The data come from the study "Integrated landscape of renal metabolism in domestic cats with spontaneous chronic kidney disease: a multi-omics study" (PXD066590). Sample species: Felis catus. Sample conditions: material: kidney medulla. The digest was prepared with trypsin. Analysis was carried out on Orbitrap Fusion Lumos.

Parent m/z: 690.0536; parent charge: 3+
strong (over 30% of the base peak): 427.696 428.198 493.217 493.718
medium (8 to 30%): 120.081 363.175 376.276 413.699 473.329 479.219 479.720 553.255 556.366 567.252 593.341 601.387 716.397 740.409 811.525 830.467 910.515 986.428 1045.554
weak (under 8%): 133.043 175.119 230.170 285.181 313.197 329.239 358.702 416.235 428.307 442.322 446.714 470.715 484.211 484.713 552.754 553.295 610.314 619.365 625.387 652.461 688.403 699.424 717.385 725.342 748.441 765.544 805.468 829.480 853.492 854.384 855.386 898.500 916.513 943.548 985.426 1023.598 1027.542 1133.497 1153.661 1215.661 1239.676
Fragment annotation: 910.515 [y8], 120.081 [imm. F], 716.397 [b4], 740.409 [y6], 556.366 [b3], 593.341 [y5], 1045.554 [b7], 829.480 [b5], 1239.676 [y11], 1215.661 [b9], 230.170 [tag ion], 428.307 [b2], 1023.598 [y9], 175.119 [y1], 916.513 [b6], 898.500 [b6-H2O], 853.492 [y7], 133.043 [imm. C(cam)], 688.403 [a4], 1027.542 [b7-H2O], 329.239 [b1]
Matches:
#1 [TMT6plex]-VVQC[Carbamidomethyl]ISELGIFGVYVR - 0.99
Mods: a TMT 6/10/11-plex tag on the N-terminus and carbamidomethylation on C4
Elemental formula: C92[13C]4H155N22[15N]O25S
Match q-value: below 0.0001
From protein: Glutathione synthetase (GSS, A0ABI8A848)
Taxon: Felis catus
Neutral mass: 2067.139 Da